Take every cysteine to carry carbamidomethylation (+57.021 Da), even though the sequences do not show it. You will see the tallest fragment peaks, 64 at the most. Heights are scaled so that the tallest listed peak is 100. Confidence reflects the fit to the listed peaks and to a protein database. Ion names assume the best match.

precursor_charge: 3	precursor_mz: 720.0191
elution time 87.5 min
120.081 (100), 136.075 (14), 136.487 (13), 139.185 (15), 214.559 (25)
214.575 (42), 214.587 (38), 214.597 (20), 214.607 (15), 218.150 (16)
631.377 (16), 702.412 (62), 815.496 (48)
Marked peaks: 218.150 y2; 631.377 y6; 702.412 y7; 815.496 y8; 120.081 Imm-F
Peptide call: ETNSM(+15.99)VEEFM(+15.99)LLANISVAK
How sure: weak, 60%
Precursor neutral mass: 2157.035 Da

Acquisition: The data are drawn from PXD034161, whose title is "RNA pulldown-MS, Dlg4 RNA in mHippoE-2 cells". The specimen is from Mus musculus. Sample details: strain: mHippoE-2; material: hippocampal cell line lysate; extract: RNA pulldown, streptavidin-agarose, biotin elution. The peptides result from digestion with trypsin. Mass spectrometer used: Q Exactive HF.